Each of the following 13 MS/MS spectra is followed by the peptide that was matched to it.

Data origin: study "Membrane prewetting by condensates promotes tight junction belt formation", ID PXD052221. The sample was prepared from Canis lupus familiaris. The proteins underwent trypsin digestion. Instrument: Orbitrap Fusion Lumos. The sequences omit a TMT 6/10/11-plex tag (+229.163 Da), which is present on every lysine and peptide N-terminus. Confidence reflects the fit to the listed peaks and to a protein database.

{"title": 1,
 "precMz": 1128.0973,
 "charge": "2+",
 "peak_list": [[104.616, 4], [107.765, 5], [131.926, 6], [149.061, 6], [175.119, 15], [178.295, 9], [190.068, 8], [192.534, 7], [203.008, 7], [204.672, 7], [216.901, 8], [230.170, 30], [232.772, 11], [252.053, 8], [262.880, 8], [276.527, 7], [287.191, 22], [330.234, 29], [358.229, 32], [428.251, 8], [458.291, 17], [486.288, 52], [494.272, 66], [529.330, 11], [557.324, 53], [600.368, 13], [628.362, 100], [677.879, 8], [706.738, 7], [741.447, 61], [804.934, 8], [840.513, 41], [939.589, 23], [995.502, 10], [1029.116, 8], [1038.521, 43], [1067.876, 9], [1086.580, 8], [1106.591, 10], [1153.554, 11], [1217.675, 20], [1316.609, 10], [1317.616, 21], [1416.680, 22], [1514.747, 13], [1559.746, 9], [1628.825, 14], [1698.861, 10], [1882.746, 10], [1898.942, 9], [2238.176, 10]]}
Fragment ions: 628.362 is b5+ | 494.272 is y4+ | 741.447 is b6+ | 557.324 is b4+ | 486.288 is b3+ | 1038.521 is y9+ | 840.513 is b7+ | 358.229 is b2+ | 230.170 is intact tag | 330.234 is a2+ | 939.589 is b8+ | 287.191 is b1+ | 1217.675 is b10+ | 458.291 is a3+ | 175.119 is y1+ | 1514.747 is y13+ | 600.368 is a5+ | 1153.554 is y10+ | 529.330 is a4+ | 1316.609 is y11+ | 1698.861 is y15+
Candidate peptides:
1. GAQAAIVVYDITNTDTFAR - firm, 99%
Error: +0.2 ppm | Species: Canis lupus

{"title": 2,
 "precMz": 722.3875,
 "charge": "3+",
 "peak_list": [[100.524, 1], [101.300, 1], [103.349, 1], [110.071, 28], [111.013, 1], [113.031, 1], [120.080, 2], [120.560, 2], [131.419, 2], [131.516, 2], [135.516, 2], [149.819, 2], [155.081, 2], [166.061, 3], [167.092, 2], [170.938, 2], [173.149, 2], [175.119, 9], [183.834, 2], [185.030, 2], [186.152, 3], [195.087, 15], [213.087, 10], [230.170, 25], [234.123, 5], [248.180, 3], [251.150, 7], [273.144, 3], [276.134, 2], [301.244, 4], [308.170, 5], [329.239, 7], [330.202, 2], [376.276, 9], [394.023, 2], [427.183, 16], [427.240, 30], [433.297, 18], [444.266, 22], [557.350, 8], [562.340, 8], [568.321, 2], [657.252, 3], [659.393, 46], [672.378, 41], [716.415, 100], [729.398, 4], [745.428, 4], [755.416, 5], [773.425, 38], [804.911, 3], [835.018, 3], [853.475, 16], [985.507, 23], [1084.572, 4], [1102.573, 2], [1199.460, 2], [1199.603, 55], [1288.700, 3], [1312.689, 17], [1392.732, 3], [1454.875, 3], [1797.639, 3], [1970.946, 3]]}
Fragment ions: 716.415 is y5+ | 1199.603 is b9+ | 659.393 is y4+ | 672.378 is b4+ | 773.425 is b5+ | 427.240 is y6++ | 110.071 is immonium H | 230.170 is intact tag | 985.507 is b7+ | 444.266 is b2+ | 433.297 is y2+ | 1312.689 is b10+ | 427.183 is internal PDVD | 853.475 is y6+ | 195.087 is internal HG | 213.087 is internal PD | 376.276 is y1+ | 557.350 is b3+ | 562.340 is y3+ | 329.239 is b1+ | 251.150 is internal IH | 308.170 is internal IHG | 755.416 is b5-H2O+ | 1084.572 is b8+ | 301.244 is a1+ | 745.428 is a5+ | 1392.732 is y11+ | 804.911 is y13++ | 167.092 is internal HG-CO | 330.202 is y4++ | 155.081 is internal GP
Candidate peptides:
1. VDIDTPDVDIHGPEGK - firm, 99%
Error: -0.5 ppm | Species: Canis lupus

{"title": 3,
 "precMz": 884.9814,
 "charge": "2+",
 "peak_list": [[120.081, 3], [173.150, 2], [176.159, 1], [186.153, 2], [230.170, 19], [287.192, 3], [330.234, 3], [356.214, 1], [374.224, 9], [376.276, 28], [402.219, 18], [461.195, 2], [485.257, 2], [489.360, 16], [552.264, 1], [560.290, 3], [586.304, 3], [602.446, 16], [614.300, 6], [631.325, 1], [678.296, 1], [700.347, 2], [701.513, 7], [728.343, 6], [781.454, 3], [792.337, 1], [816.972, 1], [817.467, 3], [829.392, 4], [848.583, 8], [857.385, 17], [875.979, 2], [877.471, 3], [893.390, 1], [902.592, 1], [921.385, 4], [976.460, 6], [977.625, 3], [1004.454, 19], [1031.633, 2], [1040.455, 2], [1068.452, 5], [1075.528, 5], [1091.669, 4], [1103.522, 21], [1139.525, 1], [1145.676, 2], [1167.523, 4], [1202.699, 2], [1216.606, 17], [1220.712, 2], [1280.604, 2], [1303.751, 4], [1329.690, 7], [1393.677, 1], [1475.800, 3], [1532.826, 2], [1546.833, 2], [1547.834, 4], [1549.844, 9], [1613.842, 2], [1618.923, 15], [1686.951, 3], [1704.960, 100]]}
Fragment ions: 376.276 is y1+ | 1103.522 is b8-CH4SO+ | 230.170 is intact tag | 1004.454 is b7-CH4SO+ | 402.219 is b2+ | 857.385 is b6-CH4SO+ | 1216.606 is b9-CH4SO+ | 602.446 is y3+ | 489.360 is y2+ | 374.224 is a2+ | 848.583 is y5+ | 1329.690 is b10-CH4SO+ | 701.513 is y4+ | 728.343 is b5-CH4SO+ | 614.300 is b4-CH4SO+ | 1068.452 is b7+ | 921.385 is b6+ | 1091.669 is y7+ | 1167.523 is b8+ | 1303.751 is y9-CH4SO+ | 120.081 is immonium F | 977.625 is y6+ | 287.192 is b1+ | 485.257 is b3-CH4SO+ | 1220.712 is y8+ | 1280.604 is b9+ | 875.979 is prec-H2O++ | 1040.455 is a7+ | 1202.699 is y8-H2O+ | 1139.525 is a8+ | 792.337 is b5+ | 678.296 is b4+ | 893.390 is a6+ | 1393.677 is b10+
Candidate peptides:
1. GDM[Oxidation]ENEFVLIK - firm, 99%
Error: -0.0 ppm

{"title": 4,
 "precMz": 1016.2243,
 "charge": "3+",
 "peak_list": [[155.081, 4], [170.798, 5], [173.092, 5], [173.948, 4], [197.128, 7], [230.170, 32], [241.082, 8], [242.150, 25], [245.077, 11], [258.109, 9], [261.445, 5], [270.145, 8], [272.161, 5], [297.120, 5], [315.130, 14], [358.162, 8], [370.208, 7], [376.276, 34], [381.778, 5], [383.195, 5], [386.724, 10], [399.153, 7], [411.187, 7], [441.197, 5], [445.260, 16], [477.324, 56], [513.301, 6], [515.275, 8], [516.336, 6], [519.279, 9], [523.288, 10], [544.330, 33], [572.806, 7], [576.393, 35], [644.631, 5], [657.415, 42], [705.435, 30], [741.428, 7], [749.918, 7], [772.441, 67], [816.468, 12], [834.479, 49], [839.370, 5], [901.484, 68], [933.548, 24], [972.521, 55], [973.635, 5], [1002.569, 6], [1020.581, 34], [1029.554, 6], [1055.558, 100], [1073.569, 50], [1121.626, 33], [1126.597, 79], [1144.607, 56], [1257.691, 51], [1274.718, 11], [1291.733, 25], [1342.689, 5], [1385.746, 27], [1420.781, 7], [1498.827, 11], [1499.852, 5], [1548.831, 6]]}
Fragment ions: 1055.558 is b8-H2O+ | 1126.597 is b9-H2O+ | 901.484 is b6+ | 772.441 is b5+ | 477.324 is y2+ | 1144.607 is b9+ | 972.521 is b7+ | 1257.691 is b10+ | 1073.569 is b8+ | 834.479 is y5+ | 657.415 is b4+ | 576.393 is y3+ | 1020.581 is y7+ | 376.276 is y1+ | 544.330 is b3+ | 1121.626 is y8+ | 230.170 is intact tag | 705.435 is y4+ | 1385.746 is b11+ | 1291.733 is y10+ | 242.150 is internal LQ | 933.548 is y6+ | 445.260 is b2+ | 315.130 is internal QEG | 816.468 is y5-H2O+ | 245.077 is internal DE | 1498.827 is b12+ | 258.109 is internal QE | 358.162 is internal LDE | 370.208 is internal QLQ | 1420.781 is y11+ | 1002.569 is y7-H2O+ | 1548.831 is y12+ | 516.336 is a3+ | 173.092 is internal AT | 297.120 is internal QEG-H2O | 272.161 is internal GLT | 155.081 is internal AT-H2O
Candidate peptides:
1. SQVLDEATALQLQEGLTSVEEVTK - firm, 99%
Error: +0.8 ppm | Species: Canis lupus

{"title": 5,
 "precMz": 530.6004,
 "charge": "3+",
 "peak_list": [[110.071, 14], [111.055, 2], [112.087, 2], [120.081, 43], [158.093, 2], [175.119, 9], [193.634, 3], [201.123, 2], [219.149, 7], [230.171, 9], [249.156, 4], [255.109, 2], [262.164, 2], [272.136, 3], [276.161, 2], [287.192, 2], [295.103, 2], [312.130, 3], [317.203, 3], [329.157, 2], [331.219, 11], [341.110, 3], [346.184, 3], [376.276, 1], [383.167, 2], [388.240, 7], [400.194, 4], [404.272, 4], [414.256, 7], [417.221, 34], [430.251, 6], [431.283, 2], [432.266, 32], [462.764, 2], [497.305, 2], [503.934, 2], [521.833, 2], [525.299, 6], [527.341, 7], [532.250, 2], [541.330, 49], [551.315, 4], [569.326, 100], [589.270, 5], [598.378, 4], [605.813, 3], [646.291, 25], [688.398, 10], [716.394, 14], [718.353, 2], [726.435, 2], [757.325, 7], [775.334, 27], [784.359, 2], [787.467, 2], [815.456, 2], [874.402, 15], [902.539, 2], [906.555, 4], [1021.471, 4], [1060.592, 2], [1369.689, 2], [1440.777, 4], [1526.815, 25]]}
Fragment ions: 569.326 is b3+ | 541.330 is a3+ | 120.081 is immonium F | 417.221 is y4+ | 432.266 is b2+ | 775.334 is y8+ | 646.291 is y7+ | 874.402 is y9+ | 110.071 is immonium H | 716.394 is b4+ | 331.219 is b1+ | 688.398 is a4+ | 230.171 is intact tag | 175.119 is y1+ | 757.325 is y8-H2O+ | 414.256 is b2-H2O+ | 589.270 is y6+ | 400.194 is y4-NH3+ | 404.272 is a2+ | 551.315 is b3-H2O+ | 1021.471 is y10+ | 272.136 is y2-NH3+ | 346.184 is y3+ | 787.467 is a5+ | 112.087 is immonium R-NH3 | 329.157 is y3-NH3+ | 158.093 is y1-NH3+ | 532.250 is y5+ | 276.161 is b3-H2O++ | 815.456 is b5+
Candidate peptides:
1. TTHFVEGGDAGNR - firm, 99%
Error: -0.2 ppm

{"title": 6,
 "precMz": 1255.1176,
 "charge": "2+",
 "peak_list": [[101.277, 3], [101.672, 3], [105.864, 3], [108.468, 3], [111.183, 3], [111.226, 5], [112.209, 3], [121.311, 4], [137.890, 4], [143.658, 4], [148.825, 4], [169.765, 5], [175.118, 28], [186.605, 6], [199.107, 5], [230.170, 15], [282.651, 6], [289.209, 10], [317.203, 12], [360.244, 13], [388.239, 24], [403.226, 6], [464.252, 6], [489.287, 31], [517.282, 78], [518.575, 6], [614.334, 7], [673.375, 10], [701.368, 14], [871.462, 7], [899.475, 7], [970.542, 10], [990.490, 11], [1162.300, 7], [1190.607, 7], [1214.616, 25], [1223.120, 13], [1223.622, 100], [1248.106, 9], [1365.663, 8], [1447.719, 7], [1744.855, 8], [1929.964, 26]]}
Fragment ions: 517.282 is b3+ | 489.287 is a3+ | 175.118 is y1+ | 1214.616 is b10-H2O+ | 388.239 is b2+ | 230.170 is intact tag | 701.368 is b5+ | 360.244 is a2+ | 1223.120 is prec-CH4SO++ | 317.203 is b1+ | 990.490 is y9+ | 673.375 is a5+ | 289.209 is a1+ | 899.475 is b7+ | 1190.607 is y11+ | 614.334 is b4+ | 403.226 is y3+ | 199.107 is internal PT
Candidate peptides:
1. SAEPSPTVM[Oxidation]SSSLGSNLSELDR - good, 90%
Error: -0.4 ppm

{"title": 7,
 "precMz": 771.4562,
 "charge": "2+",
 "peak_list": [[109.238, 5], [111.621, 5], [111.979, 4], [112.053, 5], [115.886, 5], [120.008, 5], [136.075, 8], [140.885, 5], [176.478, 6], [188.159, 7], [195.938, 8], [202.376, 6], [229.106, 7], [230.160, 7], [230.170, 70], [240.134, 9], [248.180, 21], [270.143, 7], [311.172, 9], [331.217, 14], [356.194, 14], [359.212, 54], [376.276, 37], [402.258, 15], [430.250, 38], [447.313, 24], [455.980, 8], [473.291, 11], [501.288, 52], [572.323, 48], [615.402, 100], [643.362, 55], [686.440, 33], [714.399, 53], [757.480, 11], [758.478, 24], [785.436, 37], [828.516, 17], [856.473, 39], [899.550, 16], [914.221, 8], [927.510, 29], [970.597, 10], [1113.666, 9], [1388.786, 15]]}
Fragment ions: 615.402 is y4+ | 230.170 is intact tag | 643.362 is b5+ | 359.212 is b1+ | 714.399 is b6+ | 501.288 is b3+ | 572.323 is b4+ | 856.473 is b8+ | 430.250 is b2+ | 785.436 is b7+ | 376.276 is y1+ | 686.440 is y5+ | 927.510 is b9+ | 447.313 is y2+ | 828.516 is y7+ | 899.550 is y8+ | 402.258 is a2+ | 331.217 is a1+ | 473.291 is a3+ | 757.480 is y6+ | 970.597 is y9+ | 311.172 is internal AAAP | 240.134 is internal AAP
Candidate peptides:
1. EAAAAAAAAPAAK - firm, 99%
Error: -0.0 ppm | Species: Canis lupus

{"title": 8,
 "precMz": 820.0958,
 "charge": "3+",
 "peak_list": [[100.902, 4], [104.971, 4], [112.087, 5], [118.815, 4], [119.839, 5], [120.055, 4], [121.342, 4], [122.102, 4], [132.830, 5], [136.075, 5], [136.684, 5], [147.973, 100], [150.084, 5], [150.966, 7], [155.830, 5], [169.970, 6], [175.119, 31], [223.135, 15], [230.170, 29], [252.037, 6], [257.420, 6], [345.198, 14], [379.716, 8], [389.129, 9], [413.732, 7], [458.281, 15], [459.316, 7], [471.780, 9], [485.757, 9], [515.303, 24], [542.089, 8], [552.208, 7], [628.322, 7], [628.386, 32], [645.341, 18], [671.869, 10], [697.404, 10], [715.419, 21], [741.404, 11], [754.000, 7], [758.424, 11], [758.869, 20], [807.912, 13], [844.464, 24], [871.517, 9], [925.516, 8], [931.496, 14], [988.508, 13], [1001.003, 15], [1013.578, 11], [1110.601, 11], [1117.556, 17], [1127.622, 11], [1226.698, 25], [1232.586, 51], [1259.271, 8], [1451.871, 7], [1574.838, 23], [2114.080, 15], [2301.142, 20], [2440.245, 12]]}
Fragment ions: 1232.586 is b10+ | 628.386 is b4+ | 175.119 is y1+ | 230.170 is intact tag | 1226.698 is y12+ | 844.464 is b6+ | 515.303 is b3+ | 715.419 is b5+ | 645.341 is y6+ | 1117.556 is b9+ | 1001.003 is y20++ | 2114.080 is y21+ | 458.281 is b2+ | 223.135 is y4++ | 345.198 is b1+ | 931.496 is b7+ | 988.508 is b8+ | 807.912 is y16++ | 741.404 is y7-NH3+ | 1013.578 is y10+ | 758.424 is y7+ | 1110.601 is y11-NH3+ | 1127.622 is y11+ | 697.404 is b5-H2O+ | 871.517 is y8+ | 389.129 is internal SGED | 471.780 is y9++ | 379.716 is y7++ | 925.516 is y9-NH3+ | 628.322 is y6-NH3+ | 112.087 is immonium R-NH3
Candidate peptides:
1. DLGLSESGEDVNAAILAEGGRR - firm, 99%
Error: -0.3 ppm

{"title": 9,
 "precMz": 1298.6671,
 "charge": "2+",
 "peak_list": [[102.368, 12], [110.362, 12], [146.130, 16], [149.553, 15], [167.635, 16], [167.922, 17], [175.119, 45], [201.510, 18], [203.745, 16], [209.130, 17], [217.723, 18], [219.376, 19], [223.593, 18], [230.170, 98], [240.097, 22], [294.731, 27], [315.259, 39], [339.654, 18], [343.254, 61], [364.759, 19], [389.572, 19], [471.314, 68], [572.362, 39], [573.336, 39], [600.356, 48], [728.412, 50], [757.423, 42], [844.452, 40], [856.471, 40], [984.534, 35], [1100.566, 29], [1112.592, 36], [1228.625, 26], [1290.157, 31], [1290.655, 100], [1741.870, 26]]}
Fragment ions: 230.170 is intact tag | 471.314 is b2+ | 343.254 is b1+ | 728.412 is b4+ | 600.356 is b3+ | 175.119 is y1+ | 757.423 is y7+ | 856.471 is b5+ | 844.452 is y8+ | 573.336 is y5+ | 572.362 is a3+ | 315.259 is a1+ | 1112.592 is b7+ | 984.534 is b6+ | 1290.157 is prec-NH3++ | 1100.566 is y10+ | 1228.625 is y11+
Candidate peptides:
1. LQEQQQQQQQQQSPSPVTTR - firm, 99%
Error: -0.3 ppm | Species: Canis lupus

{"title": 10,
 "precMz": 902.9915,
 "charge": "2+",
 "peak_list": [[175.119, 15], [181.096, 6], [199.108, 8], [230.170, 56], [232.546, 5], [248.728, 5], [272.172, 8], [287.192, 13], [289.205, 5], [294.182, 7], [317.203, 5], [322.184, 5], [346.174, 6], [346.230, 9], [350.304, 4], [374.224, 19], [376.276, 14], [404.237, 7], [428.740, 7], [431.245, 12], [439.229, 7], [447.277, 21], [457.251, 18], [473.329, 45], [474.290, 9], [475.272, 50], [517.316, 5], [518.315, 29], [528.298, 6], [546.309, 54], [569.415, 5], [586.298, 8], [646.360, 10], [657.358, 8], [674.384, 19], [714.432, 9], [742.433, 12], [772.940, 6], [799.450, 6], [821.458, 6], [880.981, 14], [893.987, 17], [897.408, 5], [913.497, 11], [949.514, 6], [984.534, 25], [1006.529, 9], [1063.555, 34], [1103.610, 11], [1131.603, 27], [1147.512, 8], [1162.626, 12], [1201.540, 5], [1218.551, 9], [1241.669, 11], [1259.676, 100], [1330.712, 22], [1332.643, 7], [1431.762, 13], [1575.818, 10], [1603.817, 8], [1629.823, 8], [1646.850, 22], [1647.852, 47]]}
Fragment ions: 1259.676 is y13+ | 230.170 is intact tag | 546.309 is b4+ | 475.272 is b3+ | 1063.555 is y11+ | 518.315 is a4+ | 1131.603 is b11+ | 984.534 is b10+ | 1330.712 is y14+ | 447.277 is a3+ | 674.384 is y6+ | 374.224 is b2+ | 893.987 is prec-H2O++ | 175.119 is y1+ | 1431.762 is y15+ | 287.192 is b1+ | 742.433 is b6+ | 1162.626 is y12+ | 1103.610 is a11+ | 1241.669 is y13-H2O+ | 913.497 is b9+ | 346.230 is a2+ | 1006.529 is y10+ | 714.432 is a6+ | 657.358 is y6-NH3+ | 199.108 is internal PT | 439.229 is internal PVGGGA | 949.514 is y9+ | 181.096 is internal PT-H2O | 528.298 is b4-H2O+ | 821.458 is y7+ | 346.174 is y3-NH3+ | 799.450 is b7+
Candidate peptides:
1. GSTAPVGGGAFPTISTR - firm, 99%
Error: +0.1 ppm

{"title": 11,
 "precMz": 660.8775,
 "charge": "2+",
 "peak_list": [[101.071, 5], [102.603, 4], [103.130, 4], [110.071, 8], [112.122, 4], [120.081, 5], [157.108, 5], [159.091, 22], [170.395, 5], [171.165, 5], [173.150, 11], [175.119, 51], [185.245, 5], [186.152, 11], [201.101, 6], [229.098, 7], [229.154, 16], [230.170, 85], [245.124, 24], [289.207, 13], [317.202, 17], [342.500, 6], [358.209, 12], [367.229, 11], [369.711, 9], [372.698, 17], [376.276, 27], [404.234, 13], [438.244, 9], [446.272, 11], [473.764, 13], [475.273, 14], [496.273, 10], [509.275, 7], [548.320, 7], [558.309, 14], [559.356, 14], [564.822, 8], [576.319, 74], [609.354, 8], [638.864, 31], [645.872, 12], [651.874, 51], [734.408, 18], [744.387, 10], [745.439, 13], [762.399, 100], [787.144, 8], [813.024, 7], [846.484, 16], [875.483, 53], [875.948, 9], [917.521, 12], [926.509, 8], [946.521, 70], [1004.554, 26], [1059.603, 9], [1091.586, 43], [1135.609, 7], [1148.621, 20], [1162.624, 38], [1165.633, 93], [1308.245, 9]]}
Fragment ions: 762.399 is b5+ | 230.170 is intact tag | 576.319 is b4+ | 946.521 is b7+ | 875.483 is b6+ | 651.874 is prec-H2O++ | 175.119 is y1+ | 1004.554 is y9+ | 245.124 is y2-NH3+ | 159.091 is immonium W | 734.408 is a5+ | 317.202 is b1+ | 846.484 is y7+ | 559.356 is y5+ | 558.309 is b4-H2O+ | 475.273 is b3+ | 745.439 is y6+ | 404.234 is b2+ | 289.207 is a1+ | 917.521 is y8+ | 358.209 is y3-NH3+ | 446.272 is y4+ | 744.387 is b5-H2O+ | 1059.603 is b8+ | 157.108 is y1-H2O+
Candidate peptides:
1. SSATWLALSR - firm, 99%
Error: +0.3 ppm

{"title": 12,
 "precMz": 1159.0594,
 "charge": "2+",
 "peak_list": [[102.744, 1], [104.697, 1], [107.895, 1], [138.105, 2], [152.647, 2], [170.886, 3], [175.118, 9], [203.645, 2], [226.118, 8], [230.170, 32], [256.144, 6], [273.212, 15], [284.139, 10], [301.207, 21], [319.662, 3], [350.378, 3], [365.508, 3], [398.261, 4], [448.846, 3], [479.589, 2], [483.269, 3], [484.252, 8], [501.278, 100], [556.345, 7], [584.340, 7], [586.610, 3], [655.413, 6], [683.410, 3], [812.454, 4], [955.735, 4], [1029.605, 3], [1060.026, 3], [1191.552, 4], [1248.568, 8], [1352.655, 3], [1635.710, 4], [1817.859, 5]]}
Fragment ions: 501.278 is y4+ | 230.170 is intact tag | 301.207 is b1+ | 273.212 is a1+ | 284.139 is internal PW | 175.118 is y1+ | 1248.568 is y10+ | 484.252 is y4-NH3+ | 226.118 is internal PQ | 556.345 is a3+ | 584.340 is b3+ | 256.144 is internal PW-CO | 655.413 is a4+ | 812.454 is b5+ | 1191.552 is y9+ | 398.261 is b2+ | 683.410 is b4+ | 1352.655 is b10+ | 483.269 is y4-H2O+
Candidate peptides:
1. APWVEQEGPEYWDPQTR - firm, 99%
Error: +1.2 ppm

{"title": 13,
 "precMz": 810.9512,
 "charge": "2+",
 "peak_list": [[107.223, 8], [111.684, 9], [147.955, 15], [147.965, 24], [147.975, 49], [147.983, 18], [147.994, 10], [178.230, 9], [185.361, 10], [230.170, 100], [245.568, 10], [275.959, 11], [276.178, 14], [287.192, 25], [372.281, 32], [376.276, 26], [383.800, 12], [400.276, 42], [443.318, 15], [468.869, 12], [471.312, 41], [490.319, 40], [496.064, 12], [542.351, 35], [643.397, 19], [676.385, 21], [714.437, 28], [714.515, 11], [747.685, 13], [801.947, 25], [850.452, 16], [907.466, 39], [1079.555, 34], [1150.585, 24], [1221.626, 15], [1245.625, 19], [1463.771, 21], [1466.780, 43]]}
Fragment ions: 230.170 is intact tag | 400.276 is b2+ | 471.312 is b3+ | 490.319 is y2+ | 907.466 is y7+ | 542.351 is b4+ | 1079.555 is y9+ | 372.281 is a2+ | 714.437 is b6+ | 376.276 is y1+ | 287.192 is b1+ | 801.947 is prec-H2O++ | 1150.585 is y10+ | 676.385 is y4+ | 1245.625 is b12+ | 643.397 is b5+ | 850.452 is y6+ | 1221.626 is y11+ | 443.318 is a3+
Candidate peptides:
1. GIAATAGSSGENK - firm, 99%
Error: -0.4 ppm | Species: Canis lupus